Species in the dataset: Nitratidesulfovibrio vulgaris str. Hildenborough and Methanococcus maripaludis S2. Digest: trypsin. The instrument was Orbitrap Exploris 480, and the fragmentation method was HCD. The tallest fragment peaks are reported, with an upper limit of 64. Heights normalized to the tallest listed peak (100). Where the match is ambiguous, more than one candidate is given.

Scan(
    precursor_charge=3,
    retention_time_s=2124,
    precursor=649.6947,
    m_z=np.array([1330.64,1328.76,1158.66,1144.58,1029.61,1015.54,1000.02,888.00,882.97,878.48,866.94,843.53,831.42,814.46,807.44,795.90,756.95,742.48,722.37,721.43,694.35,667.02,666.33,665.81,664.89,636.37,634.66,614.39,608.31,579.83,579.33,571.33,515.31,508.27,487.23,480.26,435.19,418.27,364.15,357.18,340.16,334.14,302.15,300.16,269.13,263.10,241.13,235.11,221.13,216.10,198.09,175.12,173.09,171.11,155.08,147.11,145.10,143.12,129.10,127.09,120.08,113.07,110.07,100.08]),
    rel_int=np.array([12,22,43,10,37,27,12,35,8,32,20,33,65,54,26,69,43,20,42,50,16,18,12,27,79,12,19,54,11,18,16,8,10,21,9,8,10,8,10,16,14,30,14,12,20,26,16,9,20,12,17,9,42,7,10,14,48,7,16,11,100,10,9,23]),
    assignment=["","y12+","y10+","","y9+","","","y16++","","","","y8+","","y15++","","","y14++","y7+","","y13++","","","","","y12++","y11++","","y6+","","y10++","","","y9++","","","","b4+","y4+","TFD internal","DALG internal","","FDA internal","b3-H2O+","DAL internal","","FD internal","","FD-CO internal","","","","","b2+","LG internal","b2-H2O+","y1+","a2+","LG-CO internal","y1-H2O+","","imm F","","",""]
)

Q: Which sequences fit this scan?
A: ATFDALGIEWTKPVGTIK (99%)
Probably co-isolated: GGTAAFIDAEHALDVAYAR [z=3] - 175.12 is y1+ | 216.10 is b3+ | 480.26 is y4+ | 579.33 is y5+ | 694.35 is y6+ | 807.44 is y7+ | 878.48 is y8+ | 1015.54 is y9+ | 1144.58 is y10+ | 1330.64 is y12+